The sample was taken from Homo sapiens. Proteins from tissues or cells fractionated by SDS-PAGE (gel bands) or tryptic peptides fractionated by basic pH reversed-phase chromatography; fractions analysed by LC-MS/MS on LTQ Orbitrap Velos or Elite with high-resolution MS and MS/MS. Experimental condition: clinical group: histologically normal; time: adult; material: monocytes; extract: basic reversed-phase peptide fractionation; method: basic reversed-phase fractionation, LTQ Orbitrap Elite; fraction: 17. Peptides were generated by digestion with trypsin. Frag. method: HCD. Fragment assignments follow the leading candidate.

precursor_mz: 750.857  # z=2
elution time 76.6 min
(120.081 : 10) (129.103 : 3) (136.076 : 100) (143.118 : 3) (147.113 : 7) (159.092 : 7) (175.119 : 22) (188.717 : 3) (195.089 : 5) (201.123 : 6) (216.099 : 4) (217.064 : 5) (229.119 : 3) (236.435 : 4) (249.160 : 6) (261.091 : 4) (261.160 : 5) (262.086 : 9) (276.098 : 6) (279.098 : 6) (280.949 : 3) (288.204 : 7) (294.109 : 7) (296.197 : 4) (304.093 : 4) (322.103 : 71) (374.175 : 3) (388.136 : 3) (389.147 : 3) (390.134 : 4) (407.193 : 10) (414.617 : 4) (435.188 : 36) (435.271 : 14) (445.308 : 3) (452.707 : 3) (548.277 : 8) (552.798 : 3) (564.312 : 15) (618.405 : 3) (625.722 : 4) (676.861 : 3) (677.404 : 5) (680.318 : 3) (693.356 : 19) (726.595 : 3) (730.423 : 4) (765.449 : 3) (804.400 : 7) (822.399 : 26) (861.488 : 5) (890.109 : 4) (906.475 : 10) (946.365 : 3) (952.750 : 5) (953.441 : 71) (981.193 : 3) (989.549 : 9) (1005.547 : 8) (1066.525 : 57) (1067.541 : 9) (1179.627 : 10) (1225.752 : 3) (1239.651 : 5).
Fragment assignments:
136.076  immonium Y
953.441  y7
322.103  b2
1066.525  y8
435.188  b3
822.399  y6
175.119  y1
693.356  y5
564.312  y4
435.271  y3
407.193  a3
120.081  immonium F
548.277  b4
288.204  y2
294.109  a2
261.160  internal FI
390.134  internal MEE
261.091  internal ME
304.093  b2-H2O
388.136  internal EEE
374.175  internal LME
Likeliest peptide: [Carbamyl]-DYLLMEEEFIR
Conf.: very high, 99%
Elemental formula: C67H101N15O22S | Matched intensity: 70% | Cleavages seen: 9 of 10 | Species: Homo sapiens | Neutral mass: 1499.699 Da | Order taken from the database: D1-Y2